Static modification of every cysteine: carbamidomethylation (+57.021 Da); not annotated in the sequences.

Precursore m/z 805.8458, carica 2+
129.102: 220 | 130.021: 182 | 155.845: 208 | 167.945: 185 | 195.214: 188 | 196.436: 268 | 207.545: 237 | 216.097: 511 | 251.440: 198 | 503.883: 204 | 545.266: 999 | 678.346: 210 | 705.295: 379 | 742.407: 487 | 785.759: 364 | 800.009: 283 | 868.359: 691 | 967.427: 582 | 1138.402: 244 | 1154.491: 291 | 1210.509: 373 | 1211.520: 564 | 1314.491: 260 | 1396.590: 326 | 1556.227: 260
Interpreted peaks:
216.10 b2
545.27 y5
705.30 y6
868.36 y7
967.43 y8
1210.51 y11
Peptide matches:
1) SQGQGGEVYCPSGER: high
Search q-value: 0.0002; Protein: Interferon regulatory factor 2 binding protein 1 (IRF2BP1, A0A671WQ58); Position in protein: 542-556; Observed mass: 1609.677 Da

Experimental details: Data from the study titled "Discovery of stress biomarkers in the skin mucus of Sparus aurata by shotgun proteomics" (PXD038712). Sample: Sparus aurata. Sample conditions: material: skin mucus; treatment: hypoxia. Digestion was done with trypsin. What were the spectra measured on? Q Exactive.